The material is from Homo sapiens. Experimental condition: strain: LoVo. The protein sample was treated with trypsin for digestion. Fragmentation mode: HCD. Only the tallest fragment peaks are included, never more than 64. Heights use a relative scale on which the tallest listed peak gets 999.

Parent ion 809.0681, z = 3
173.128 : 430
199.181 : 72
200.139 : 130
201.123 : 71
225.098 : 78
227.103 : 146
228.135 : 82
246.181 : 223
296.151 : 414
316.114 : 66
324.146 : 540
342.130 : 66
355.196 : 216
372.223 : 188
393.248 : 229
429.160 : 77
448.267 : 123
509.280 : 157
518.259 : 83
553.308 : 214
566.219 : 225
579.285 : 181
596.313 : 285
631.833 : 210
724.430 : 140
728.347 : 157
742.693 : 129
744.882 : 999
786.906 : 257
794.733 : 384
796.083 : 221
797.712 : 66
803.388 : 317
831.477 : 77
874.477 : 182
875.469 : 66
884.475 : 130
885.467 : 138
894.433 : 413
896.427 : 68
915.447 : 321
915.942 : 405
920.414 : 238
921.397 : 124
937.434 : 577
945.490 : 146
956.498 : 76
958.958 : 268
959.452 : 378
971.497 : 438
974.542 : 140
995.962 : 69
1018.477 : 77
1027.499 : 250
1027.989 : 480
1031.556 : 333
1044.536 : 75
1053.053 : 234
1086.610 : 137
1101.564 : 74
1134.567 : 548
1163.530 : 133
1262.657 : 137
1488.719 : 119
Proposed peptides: {"[Carbamyl]-SLKHSPEDPEKYSC[Carbamidomethyl]FALFVK": 0.99}
Mods: carbamylation on the N-terminus and carbamidomethylation on C14 | Formula: C110H165N27O33S | Monoisotopic mass: 2424.1784 Da | Error: +1.7 ppm | Intensity explained: 53% | Cleavages seen: 11 of 19 | Protein: DNA-dependent protein kinase catalytic subunit (PRKDC, P78527) | Organism: Homo sapiens | Order taken from the database: S1-K3, P6-D8, P9-E10, F15-L17, V19-K20
Annotation: 246.181 y2 | 393.248 y3 | 724.430 y6 | 884.475 y7 | 971.497 y8 | 1134.567 y9 | 1262.657 y10 | 631.833 y10++ | 744.882 y12++ | 915.447 y15++ | 958.958 y16++ | 1027.499 y17++ | 372.223 b3 | 509.280 b4 | 596.313 b5 | 937.434 b8 | 1163.530 b10 | 1018.477 y17-H2O++ | 355.196 b3-NH3 | 579.285 b5-NH3 | 920.414 b8-NH3 | 803.388 precursor-NH3+++ | 225.098 int(HS) | 227.103 int(PE) | 342.130 int(PED) | 429.160 int(SPED) | 518.259 int(PEKY) | 915.942 y15++ M+1 | 959.452 y16++ M+1